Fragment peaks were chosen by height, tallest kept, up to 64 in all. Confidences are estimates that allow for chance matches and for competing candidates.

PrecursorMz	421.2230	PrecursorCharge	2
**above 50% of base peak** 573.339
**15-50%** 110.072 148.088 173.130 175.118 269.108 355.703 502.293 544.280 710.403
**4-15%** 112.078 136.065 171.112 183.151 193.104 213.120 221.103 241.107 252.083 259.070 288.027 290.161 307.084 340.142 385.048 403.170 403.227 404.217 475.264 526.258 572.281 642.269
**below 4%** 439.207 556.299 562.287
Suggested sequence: MHAVLDR
Probability: 0.50
Not ruled out: MHAVIDR (prob. 0.50)
The I/L forms fit the peaks equally well.
Precursor neutral mass: 840.431 Da
Identified fragments, assuming the first:
  175.118 y1
  403.227 y3
  502.293 y4
  573.339 y5
  710.403 y6
  355.703 y6++
  269.108 b2
  340.142 b3
  439.207 b4
  556.299 y5-NH3
  241.107 a2
  171.112 internal-AV
  110.072 H immonium

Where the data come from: Experimental condition: organism: Physcomitrella patens. Protein digestion was performed with trypsin. Note that the instrument was TripleTOF 5600.